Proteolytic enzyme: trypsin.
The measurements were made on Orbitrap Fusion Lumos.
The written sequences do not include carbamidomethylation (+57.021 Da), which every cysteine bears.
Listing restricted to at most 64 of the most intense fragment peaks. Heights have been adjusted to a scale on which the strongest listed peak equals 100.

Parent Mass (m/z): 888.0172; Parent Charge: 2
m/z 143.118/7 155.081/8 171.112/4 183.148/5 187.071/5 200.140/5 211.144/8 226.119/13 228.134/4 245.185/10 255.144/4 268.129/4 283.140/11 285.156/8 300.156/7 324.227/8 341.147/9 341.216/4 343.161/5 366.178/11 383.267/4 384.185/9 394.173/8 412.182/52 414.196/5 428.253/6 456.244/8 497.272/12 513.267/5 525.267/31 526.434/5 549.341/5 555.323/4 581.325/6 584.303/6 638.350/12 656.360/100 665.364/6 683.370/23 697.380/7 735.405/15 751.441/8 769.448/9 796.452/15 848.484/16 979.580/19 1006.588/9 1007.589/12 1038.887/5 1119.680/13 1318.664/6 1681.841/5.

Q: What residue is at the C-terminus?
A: L/I, leucine or isoleucine.

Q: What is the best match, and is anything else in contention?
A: GIEGVQVIPLIPGAGEII
Conf.: confident
Other candidates: none

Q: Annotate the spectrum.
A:
245.185 y2
656.360 y7
769.448 y8
979.580 y10
171.112 b2
300.156 b3
456.244 b5
584.303 b6
683.370 b7
796.452 b8
1006.588 b10
1119.680 b11
638.350 y7-H2O
751.441 y8-H2O
665.364 b7-H2O
143.118 a2
428.253 a5
155.081 int PG
183.148 int IP-CO
187.071 int EG
200.140 int VQ-CO
211.144 int IP
226.119 int PGA
228.134 int VQ
283.140 int PGAG
285.156 int GVQ
324.227 int IPL
341.216 int QVI
412.182 int PGAGE
414.196 int EGVQ
525.267 int PGAGEI
549.341 int PLIPGA

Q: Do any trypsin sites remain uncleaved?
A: No missed cleavages.

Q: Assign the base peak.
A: The peak at m/z 656.360 comes from y7, that is, the last 7 residues (PGAGEII), charge 1+.